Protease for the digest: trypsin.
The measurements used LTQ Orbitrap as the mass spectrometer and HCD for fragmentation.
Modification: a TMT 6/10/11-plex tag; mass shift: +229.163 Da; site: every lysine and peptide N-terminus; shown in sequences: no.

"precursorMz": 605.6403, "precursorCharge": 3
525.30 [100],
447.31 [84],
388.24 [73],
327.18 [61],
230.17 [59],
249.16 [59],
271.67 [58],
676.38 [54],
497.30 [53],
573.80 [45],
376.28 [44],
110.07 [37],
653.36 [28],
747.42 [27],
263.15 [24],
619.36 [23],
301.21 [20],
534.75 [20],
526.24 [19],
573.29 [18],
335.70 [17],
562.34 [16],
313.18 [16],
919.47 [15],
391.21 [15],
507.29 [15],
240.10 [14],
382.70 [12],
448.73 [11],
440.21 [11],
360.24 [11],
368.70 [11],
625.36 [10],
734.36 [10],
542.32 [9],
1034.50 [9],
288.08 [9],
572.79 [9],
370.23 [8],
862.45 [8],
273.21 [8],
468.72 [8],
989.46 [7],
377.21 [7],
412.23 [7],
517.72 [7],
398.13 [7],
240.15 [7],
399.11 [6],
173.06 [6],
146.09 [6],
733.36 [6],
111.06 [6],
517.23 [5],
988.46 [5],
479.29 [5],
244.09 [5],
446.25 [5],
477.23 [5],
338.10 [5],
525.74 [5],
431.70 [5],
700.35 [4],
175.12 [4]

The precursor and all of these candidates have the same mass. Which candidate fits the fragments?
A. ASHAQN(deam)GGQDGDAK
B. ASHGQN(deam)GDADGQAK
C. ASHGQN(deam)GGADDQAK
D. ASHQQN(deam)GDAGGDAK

D fits best. Number of matched b and y ions: 12 for A, 8 for B, 6 for C and 19 for D.

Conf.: very strong
Peaks accounted for: b3+ = 525.30; y2+ = 447.31; b2+ = 388.24; b4++ = 327.18; whole tag = 230.17; y5+ = 676.38; a3+ = 497.30; y1+ = 376.28; Imm-H = 110.07; b4+ = 653.36; y6+ = 747.42; b3++ = 263.15; y4+ = 619.36; b1+ = 301.21; b8++ = 534.75; b8-NH3++ = 526.24; y3+ = 562.34; y8+ = 919.47; b5++ = 391.21; b3-H2O+ = 507.29; b5-NH3++ = 382.70; b6++ = 448.73; b6-NH3++ = 440.21; a2+ = 360.24; a4+ = 625.36; y9+ = 1034.50; internal-N(deam)GD = 288.08; b2-H2O+ = 370.23; y7+ = 862.45; a1+ = 273.21; b7-NH3++ = 468.72; internal-N(deam)G = 173.06; internal-QN(deam) = 244.09; b7++ = 477.23; b8-H2O++ = 525.74